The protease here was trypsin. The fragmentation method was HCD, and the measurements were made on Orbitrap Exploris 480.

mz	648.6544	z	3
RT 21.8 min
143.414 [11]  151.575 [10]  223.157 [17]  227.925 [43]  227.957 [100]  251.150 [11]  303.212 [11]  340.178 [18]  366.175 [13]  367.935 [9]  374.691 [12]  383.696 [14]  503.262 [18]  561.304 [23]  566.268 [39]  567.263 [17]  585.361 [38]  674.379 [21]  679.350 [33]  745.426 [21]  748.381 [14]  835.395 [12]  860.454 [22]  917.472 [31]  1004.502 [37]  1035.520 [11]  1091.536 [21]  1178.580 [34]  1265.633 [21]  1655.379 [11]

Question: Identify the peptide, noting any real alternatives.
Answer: HINSNLSSSSGDALEEKR, 99%

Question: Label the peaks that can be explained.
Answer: a2 223.157 | b2 251.150 | y2 303.212 | b6^2+ 340.178 | b7-H2O^2+ 374.691 | b7^2+ 383.696 | y4 561.304 | b5 566.268 | y5 674.379 | b6 679.350 | y6 745.426 | b7-H2O 748.381 | b8-H2O 835.395 | y7 860.454 | y8 917.472 | y9 1004.502 | y10 1091.536 | y11 1178.580